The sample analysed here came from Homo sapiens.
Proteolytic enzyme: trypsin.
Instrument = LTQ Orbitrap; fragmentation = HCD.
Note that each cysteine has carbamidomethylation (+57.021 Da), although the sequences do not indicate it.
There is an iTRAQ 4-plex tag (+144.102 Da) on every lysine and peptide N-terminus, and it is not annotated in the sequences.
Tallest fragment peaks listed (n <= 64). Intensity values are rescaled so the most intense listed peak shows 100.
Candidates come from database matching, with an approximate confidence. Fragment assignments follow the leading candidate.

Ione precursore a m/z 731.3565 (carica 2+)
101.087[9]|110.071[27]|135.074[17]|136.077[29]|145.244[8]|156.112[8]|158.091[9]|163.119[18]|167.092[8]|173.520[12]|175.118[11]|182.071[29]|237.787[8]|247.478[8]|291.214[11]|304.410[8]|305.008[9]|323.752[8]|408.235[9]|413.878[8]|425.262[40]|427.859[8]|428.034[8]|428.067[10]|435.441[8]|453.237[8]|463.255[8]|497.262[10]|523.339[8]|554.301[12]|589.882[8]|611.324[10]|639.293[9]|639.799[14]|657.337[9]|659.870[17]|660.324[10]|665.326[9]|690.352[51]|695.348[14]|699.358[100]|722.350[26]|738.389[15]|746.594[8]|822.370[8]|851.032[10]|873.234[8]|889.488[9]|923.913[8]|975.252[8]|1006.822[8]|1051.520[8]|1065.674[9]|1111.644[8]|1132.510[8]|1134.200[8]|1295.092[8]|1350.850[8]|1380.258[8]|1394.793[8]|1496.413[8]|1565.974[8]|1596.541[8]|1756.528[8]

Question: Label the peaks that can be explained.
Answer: y1 +R at 175.118 | y3 +HI at 425.262 | y4 +E at 554.301 | b3 +HTN at 497.262 | b4 +Y at 660.324 | y1-NH3 at 158.091 | y3-NH3 at 408.235 | y6-CH4SO at 738.389 | precursor-CH4SO 2+ at 699.358 | precursor-H2O 2+ at 722.350 | imm. H at 110.071 | imm. Y at 136.077

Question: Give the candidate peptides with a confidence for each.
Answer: HTNYTM[Oxidation]EHIR - 98%

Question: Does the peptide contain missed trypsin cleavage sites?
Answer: No, none.

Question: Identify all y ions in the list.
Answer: y1, y3 and y4.

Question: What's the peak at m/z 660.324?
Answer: m/z 660.324 is due to b4, that is, the first 4 residues (HTNY), charge 1+.